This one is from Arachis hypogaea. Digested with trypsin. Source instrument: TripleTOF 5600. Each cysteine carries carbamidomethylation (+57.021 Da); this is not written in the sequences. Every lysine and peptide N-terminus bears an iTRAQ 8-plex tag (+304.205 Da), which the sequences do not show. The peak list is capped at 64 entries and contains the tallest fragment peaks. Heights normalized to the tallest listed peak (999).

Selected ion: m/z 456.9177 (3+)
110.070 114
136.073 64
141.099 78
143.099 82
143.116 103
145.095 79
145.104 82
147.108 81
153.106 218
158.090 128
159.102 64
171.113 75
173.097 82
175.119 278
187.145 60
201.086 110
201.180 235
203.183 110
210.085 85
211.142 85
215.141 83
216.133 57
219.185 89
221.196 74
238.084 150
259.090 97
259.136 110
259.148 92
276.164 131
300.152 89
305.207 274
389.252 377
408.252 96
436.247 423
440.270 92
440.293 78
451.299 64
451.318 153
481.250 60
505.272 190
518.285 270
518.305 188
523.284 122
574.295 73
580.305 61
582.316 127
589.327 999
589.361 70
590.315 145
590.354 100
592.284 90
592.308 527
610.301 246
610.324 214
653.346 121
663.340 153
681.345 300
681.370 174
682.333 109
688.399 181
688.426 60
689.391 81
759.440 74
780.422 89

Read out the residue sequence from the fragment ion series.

The precursor, m/z 456.9177 with charge state 3+, has neutral mass 1367.731 Da.

y series from the C-terminal end, starting value H2O + H+ (19.018):
y1 175.119: +156.101 = R
y2 276.164: +101.045 = T
y3 389.252: +113.088 = L/I
y4 518.285: +129.033 = E
y5 589.327: +71.042 = A
y6 688.399: +99.072 = V
y7 759.440: +71.041 = A
Whole peptide (MH+) minus the last y ion: 609.30 = a gap of unknown composition

The b-ion series, read from the N-terminus, with a start of 1.007 (one proton):
b1 436.247: +435.240 = M with the terminal +304.21
b2 523.284: +87.037 = S
b3 610.324: +87.040 = S
b4 681.345: +71.021 = A
b5 780.422: +99.077 = V

matched_peptide = MSSAVAEITR; calculated_mass = 1367.739 Da. Caveat: nothing in these steps tells L from I.

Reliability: 0.99
Fragment annotation: y1 = 175.119, y2 = 276.164, y3 = 389.252, y4 = 518.285, y5 = 589.327, y6 = 688.399, y7 = 759.440, b1 = 436.247, b2 = 523.284, b3 = 610.324, b4 = 681.345, b5 = 780.422, y1-NH3 = 158.090, y2-NH3 = 259.136, b2-H2O = 505.272, b3-H2O = 592.308, b4-H2O = 663.340, a1 = 408.252, a3 = 582.316, int. AV-CO = 143.116, int. AV = 171.113, int. IT-CO = 187.145, int. AE = 201.086, int. IT = 215.141, int. VAE = 300.152